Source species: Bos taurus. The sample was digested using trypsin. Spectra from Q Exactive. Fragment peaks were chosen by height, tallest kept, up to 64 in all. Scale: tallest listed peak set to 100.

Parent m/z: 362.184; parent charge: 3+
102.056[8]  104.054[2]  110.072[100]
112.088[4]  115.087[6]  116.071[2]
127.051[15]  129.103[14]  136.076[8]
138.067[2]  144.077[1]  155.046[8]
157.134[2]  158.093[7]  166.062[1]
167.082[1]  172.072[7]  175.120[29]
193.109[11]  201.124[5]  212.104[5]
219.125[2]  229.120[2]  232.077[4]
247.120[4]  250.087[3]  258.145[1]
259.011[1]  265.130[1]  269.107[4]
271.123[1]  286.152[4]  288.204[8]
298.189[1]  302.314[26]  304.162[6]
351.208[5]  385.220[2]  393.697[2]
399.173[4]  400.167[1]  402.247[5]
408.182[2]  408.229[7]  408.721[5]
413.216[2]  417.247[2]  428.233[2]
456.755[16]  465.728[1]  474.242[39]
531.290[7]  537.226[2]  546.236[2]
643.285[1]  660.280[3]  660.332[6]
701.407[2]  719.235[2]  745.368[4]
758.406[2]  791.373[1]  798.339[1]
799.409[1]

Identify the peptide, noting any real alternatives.
HMREENLR (confident, 99%)

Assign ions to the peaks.
ion	m/z
immonium E	102.056
immonium M	104.054
immonium H	110.072
immonium R-NH3	112.088
y1-NH3	158.093
y1	175.120
b2	269.107
internal RE	286.152
y2	288.204
y3-NH3	385.220
b6++	399.173
y3	402.247
b3-NH3	408.182
y6++	408.721
y7-NH3++	465.728
y7++	474.242
y4	531.290
b4-NH3	537.226
internal MREE	546.236
y5	660.332
y6-NH3	799.409

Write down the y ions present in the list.
y1, y2, y3, y4, y5, y6 and y7.

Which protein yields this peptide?
Coiled-coil domain containing 6 (CCDC6, F1N091), residues 299 to 306.

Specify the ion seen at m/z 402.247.
mz=402.247; ion=y3; description=the last 3 residues (NLR), charge 1+